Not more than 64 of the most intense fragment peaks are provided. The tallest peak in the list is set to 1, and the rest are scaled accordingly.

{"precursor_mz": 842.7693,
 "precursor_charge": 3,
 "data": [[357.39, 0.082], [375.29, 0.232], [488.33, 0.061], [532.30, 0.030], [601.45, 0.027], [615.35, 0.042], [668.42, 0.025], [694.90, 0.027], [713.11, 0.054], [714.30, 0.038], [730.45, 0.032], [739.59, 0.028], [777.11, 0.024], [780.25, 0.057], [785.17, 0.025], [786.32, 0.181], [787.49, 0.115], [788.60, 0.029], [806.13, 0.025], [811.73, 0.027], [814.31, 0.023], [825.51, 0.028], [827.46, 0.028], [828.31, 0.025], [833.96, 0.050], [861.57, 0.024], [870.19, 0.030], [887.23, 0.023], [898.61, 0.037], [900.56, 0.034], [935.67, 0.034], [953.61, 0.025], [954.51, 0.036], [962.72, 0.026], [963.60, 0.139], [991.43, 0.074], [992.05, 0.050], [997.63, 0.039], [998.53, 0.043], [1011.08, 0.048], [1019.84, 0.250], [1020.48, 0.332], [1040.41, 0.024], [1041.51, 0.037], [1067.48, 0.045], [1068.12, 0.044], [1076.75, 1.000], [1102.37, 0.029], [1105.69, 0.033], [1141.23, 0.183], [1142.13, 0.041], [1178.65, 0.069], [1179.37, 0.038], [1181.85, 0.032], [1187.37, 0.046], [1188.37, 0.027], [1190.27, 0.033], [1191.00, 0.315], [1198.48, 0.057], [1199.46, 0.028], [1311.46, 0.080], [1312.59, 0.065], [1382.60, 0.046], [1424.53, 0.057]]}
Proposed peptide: GIPTYTSDDTFILSDLGELLEVK
Confidence: secure
Modifications: none
Theoretical neutral mass: 2525.2789 Da
Explained intensity: 57%
Fragment annotation:
375.29,y3+
488.33,y4+
601.45,y5+
730.45,y6+
900.56,y8+
1178.65,y21++
532.30,b5+
1198.48,b11+
1311.46,b12+
963.60,b18++
1020.48,b19++
1076.75,b20++
1141.23,b21++
1191.00,b22++
997.63,y9-H2O+
615.35,b6-H2O+
1199.46,b11+ iso1
1312.59,b12+ iso1

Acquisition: Species in the dataset: Bathymodiolus thermophilus and Bathymodiolus azoricus. Peptides were produced with trypsin as the protease. The fragment scans are low resolution (about ±0.5 m/z).